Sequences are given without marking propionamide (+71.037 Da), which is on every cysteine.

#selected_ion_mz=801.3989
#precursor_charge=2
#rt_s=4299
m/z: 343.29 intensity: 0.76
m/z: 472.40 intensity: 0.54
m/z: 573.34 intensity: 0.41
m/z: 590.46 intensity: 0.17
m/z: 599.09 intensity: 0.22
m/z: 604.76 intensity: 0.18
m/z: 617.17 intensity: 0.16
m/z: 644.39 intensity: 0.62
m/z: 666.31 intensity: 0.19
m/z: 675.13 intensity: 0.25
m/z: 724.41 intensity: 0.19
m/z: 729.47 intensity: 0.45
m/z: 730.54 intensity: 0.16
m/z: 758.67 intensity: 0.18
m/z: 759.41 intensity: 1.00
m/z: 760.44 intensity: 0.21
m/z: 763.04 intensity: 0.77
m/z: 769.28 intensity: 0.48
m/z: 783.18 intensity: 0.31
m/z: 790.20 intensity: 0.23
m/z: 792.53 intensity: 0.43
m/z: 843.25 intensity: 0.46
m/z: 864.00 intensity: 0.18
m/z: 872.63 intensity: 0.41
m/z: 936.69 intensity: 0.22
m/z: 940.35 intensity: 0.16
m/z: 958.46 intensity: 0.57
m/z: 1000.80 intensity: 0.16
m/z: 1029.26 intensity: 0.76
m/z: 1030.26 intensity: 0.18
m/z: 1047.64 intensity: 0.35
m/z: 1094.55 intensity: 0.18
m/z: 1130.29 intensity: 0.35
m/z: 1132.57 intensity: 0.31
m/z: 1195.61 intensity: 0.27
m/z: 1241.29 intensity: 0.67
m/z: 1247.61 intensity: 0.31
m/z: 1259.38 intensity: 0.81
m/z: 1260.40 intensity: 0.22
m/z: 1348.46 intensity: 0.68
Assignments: [(343.29, "y3 +PAR"), (472.40, "y4 +E"), (573.34, "y5 +T"), (644.39, "y6 +A"), (759.41, "y7 +D"), (872.63, "y8 +I"), (1132.57, "y10 +M[+15.9949]L"), (1247.61, "y11 +D"), (1348.46, "y12 +T"), (675.13, "y12^2"), (724.41, "y13^2 +V"), (617.17, "b6"), (843.25, "b8 +LI"), (958.46, "b9 +D"), (1029.26, "b10 +A"), (1259.38, "b12 +TE"), (599.09, "b6-H2O"), (940.35, "b9-H2O"), (792.53, "parent-H2O^2"), (760.44, "y7 iso1"), (1030.26, "b10 iso1"), (1260.40, "b12 iso1")]
Putative IDs:
1. GPVTDM[+15.9949]LIDATEPAR 99%
Modified residues: oxidation on M6 | Theoretical neutral mass: 1600.7767 Da | Matched intensity: 64% | From protein: Uncharacterized protein (CPZ25_000625, A0A4P9C3F6) | Residues: 389-403 | Species: Eubacterium maltosivorans

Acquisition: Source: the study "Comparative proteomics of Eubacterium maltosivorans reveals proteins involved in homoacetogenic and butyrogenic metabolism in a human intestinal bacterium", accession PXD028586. The sample was taken from Eubacterium maltosivorans. Eubacterium maltosivorans, a human intestinal acetogen, was grown on lactate plus acetate, on H2/CO2, or on glucose to find proteins involved in lactate use and in the Wood-Ljungdahl pathway. Cell proteomes from each growth condition (three biological replicates each) were compared. Experimental condition: material: cells; time: late exponential phase. Proteins were subjected to digestion with trypsin. For these measurements the instrument was LTQ Orbitrap and fragmentation was done by CID. Fragments were measured at unit resolution, so match them within 0.5 m/z.